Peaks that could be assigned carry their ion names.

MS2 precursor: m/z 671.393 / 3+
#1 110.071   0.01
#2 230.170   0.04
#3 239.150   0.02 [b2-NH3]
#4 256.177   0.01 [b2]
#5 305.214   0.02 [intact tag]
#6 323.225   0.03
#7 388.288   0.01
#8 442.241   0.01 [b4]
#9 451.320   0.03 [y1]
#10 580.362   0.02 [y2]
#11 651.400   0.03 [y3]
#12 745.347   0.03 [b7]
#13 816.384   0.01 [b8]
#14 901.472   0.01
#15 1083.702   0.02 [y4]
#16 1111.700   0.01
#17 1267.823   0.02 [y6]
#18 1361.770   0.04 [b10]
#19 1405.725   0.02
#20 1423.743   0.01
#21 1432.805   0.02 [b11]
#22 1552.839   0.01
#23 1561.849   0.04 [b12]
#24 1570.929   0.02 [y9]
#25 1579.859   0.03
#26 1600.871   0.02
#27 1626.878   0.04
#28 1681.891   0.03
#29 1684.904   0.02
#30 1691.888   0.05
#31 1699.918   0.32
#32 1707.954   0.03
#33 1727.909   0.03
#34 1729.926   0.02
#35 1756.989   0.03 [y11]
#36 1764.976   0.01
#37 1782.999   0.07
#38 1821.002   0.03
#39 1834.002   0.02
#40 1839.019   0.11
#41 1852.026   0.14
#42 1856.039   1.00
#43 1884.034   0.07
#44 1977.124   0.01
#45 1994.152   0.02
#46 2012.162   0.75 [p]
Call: VRGESSEALK(tmtpro)AEK(tmtpro) - probable
Elemental formula: C74[13C]14H152N20[15N]4O28
Explained intensity: 33%
Bonds covered: 8 of 12

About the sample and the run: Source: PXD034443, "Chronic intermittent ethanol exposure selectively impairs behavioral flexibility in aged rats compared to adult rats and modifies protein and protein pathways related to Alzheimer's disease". Source species: Rattus norvegicus. Recorded for this sample: material: hippocampus; time: young adult (8 weeks old at start); tmt mix: ethanol gavage and water gavage rats; fraction: 19. Proteins were cut into peptides with trypsin. Instrument: Q Exactive HF.